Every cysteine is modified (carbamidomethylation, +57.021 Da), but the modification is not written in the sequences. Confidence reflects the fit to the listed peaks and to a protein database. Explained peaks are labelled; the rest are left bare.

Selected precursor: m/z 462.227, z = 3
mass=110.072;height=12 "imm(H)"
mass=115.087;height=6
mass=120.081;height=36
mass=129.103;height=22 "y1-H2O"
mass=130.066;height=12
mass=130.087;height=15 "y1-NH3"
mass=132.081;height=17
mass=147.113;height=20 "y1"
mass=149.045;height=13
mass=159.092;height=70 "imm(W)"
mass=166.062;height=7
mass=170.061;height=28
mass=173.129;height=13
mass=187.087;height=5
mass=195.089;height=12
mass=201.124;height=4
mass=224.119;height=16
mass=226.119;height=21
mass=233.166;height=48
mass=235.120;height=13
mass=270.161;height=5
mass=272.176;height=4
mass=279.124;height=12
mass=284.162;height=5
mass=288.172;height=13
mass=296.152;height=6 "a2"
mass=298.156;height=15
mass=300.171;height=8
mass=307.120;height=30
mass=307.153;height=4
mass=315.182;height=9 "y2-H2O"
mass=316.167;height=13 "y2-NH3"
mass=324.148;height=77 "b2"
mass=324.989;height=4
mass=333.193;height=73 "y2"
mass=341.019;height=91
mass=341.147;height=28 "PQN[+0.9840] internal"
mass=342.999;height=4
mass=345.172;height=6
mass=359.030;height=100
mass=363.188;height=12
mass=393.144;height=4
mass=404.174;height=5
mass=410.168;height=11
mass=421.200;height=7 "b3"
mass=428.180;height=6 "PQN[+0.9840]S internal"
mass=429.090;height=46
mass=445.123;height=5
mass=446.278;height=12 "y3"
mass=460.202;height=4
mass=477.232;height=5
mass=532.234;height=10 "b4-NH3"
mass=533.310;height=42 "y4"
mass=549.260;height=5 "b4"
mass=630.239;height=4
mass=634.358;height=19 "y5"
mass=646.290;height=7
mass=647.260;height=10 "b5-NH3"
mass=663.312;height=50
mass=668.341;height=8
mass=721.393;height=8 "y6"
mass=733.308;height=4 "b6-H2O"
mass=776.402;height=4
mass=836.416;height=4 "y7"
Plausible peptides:
1. WHPQN[+0.9840]STSIWK [firm]
Theoretical neutral mass: 1383.6571 Da
Matched intensity: 40%
Cleavages seen: 9 of 10
Source protein: Steryl-sulfatase (STS, P08842)
Protein's organism: Homo sapiens
Observed mass: 1383.659 Da

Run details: Sample: Homo sapiens. Proteolytic enzyme: trypsin. The spectra were recorded with HCD fragmentation.